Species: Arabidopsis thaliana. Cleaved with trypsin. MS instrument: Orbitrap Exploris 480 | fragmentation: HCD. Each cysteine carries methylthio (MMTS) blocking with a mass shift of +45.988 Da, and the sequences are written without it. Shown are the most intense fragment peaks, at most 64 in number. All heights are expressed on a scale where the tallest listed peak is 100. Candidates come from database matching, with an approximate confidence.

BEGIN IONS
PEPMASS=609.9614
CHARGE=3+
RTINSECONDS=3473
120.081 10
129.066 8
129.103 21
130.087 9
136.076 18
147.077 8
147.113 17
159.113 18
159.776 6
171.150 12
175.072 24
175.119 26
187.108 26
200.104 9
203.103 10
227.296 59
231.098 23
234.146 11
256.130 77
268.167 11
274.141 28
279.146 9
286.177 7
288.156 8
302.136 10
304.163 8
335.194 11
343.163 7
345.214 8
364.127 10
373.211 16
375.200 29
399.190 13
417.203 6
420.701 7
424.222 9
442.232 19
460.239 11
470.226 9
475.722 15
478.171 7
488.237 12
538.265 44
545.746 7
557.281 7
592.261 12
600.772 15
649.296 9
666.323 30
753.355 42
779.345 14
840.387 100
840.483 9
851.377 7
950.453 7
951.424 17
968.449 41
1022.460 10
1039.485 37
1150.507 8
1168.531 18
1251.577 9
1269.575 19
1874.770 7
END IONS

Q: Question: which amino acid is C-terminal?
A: Arginine, i.e. R.

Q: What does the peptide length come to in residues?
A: Residue count: 17.

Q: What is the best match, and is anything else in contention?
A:
- SSVVSVTEAQSSQYAER (high)

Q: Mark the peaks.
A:
| m/z | ion |
|---|---|
| 136.076 | immonium Y |
| 147.077 | a2 |
| 159.113 | SV-CO internal |
| 175.072 | b2 |
| 175.119 | y1 |
| 187.108 | SV internal |
| 200.104 | AQ internal |
| 203.103 | TE-CO internal |
| 231.098 | TE internal |
| 256.130 | b3-H2O |
| 268.167 | SVV-H2O internal |
| 274.141 | b3 |
| 286.177 | SVV internal |
| 288.156 | SVT internal |
| 302.136 | TEA internal |
| 304.163 | y2 |
| 345.214 | a4 |
| 373.211 | b4 |
| 375.200 | y3 |
| 420.701 | y7 2+ |
| 442.232 | b5-H2O |
| 460.239 | b5 |
| 475.722 | y8-H2O 2+ |
| 538.265 | y4 |
| 649.296 | y5-NH3 |
| 666.323 | y5 |
| 753.355 | y6 |
| 840.387 | y7 |
| 951.424 | y8-NH3 |
| 968.449 | y8 |
| 1022.460 | y9-NH3 |
| 1039.485 | y9 |
| 1150.507 | y10-H2O |
| 1168.531 | y10 |
| 1269.575 | y11 |